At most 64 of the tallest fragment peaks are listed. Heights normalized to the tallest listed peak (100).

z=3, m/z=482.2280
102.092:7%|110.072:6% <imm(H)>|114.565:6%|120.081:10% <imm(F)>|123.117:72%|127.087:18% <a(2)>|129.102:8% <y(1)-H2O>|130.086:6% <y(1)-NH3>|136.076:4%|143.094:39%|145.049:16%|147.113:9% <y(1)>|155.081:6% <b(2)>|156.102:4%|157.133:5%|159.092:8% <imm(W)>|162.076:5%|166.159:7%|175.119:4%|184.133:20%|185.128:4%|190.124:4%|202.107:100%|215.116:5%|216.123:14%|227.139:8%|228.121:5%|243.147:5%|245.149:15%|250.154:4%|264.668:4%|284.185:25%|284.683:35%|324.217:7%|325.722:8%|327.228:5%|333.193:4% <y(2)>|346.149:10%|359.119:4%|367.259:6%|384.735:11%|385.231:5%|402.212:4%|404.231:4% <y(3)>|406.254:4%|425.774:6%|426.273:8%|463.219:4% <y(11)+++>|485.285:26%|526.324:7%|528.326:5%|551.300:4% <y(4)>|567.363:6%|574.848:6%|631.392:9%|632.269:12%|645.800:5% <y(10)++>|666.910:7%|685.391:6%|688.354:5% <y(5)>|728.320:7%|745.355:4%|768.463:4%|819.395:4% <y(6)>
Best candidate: GPDDQLMHFAWK [probable, 90%]
Formula: C66H93N17O18S; Calculated monoisotopic mass: 1443.6605 Da; Precursor mass error: +1.1 ppm; Explained intensity: 15%; Cleavages seen: 8 of 11; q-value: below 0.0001; Protein: Pru domain-containing protein (Esi_0214_0017, D7FRG2); Protein positions: 56-67; Organism: Ectocarpus siliculosus; Measured neutral mass: 1443.662 Da; Residues whose order the peaks leave open: D3-L6

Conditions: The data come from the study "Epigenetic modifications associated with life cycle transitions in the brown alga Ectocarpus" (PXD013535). In terms of species, the sample is from Ectocarpus siliculosus. Histones acid-extracted from isolated nuclei, TCA-precipitated, separated on 14% SDS-PAGE; bands excised and digested with trypsin/LysC (or chymotrypsin, ArgC, elastase); nanoLC-MS/MS on Q Exactive HF-X or TripleTOF 6600, Mascot search. Proteins were proteolysed with trypsin. Instrument: Q Exactive HF-X, HCD.